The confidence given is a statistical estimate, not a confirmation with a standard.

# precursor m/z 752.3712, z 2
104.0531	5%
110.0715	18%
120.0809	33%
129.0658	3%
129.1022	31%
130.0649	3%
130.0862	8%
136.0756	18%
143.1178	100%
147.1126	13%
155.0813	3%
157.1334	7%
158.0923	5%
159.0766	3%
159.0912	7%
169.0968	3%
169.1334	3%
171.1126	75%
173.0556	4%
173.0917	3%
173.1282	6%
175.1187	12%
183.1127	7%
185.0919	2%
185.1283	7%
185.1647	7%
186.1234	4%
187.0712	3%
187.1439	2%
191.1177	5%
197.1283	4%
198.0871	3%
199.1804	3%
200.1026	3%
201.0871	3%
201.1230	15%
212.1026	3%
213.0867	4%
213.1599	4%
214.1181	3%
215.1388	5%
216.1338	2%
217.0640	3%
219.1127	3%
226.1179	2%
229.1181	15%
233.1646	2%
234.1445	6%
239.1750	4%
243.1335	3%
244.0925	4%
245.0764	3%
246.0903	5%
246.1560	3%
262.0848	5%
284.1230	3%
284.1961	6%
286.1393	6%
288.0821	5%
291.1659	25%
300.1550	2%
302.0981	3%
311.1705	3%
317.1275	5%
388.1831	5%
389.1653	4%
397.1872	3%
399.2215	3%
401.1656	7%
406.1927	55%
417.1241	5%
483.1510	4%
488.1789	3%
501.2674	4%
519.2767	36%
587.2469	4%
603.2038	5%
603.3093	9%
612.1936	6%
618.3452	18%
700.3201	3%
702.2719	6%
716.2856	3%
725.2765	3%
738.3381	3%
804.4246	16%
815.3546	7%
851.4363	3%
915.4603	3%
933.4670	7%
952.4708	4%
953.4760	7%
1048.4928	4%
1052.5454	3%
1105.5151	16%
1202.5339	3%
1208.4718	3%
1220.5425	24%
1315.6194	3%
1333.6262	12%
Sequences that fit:
* AVLDGDEWVLN[+0.9840]GSK | 99%
PTMs: deamidation on N11; Chemical formula: C66H102N16O24; Monoisotopic mass: 1502.7253 Da; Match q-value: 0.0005; Species: Roseburia intestinalis; Observed mass: 1502.728 Da; Order not fixed by the main ion series: A1-V2
Labelled peaks: a2+ 143.1178 | b2+ 171.1126 | y4+ 406.1927 | y5+ 519.2767 | y1-H2O+ 129.1022 | y3+ 291.1659 | y11+ 1220.5425 | y6+ 618.3452 | y10+ 1105.5151 | y7+ 804.4246 | int. LD-CO 201.1230 | int. LD 229.1181 | y1+ 147.1126 | y12+ 1333.6262 | y1-NH3+ 130.0862 | y8+ 933.4670 | immonium W 159.0912 | int. VL-CO 185.1647 | int. LDGD 401.1656 | y2+ 234.1445 | int. LDG 286.1393 | b3+ 284.1961 | int. DGD 288.0821 | y4-H2O+ 388.1831 | int. DGDE 417.1241 | y5-H2O+ 501.2674 | int. DG 173.0556 | y9+ 1048.4928 | y4-NH3+ 389.1653 | int. VL 213.1599 | y11-H2O+ 1202.5339 | int. GDE 302.0981 | y12-H2O+ 1315.6194 | int. DE 245.0764 | int. GDEW 488.1789 | b4+ 399.2215 | y8-H2O+ 915.4603 | b7+ 700.3201 | y2-H2O+ 216.1338

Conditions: The origin of the sample is Roseburia intestinalis L1-82. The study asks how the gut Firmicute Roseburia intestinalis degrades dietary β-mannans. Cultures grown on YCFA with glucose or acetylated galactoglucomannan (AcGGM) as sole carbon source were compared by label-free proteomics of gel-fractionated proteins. The sample: strain: L1-82; genome: PRJNA30005; medium: YCFA with 0.5% glucose; time: mid-exponential phase. The digest was prepared with trypsin. These are HCD spectra acquired on Q Exactive.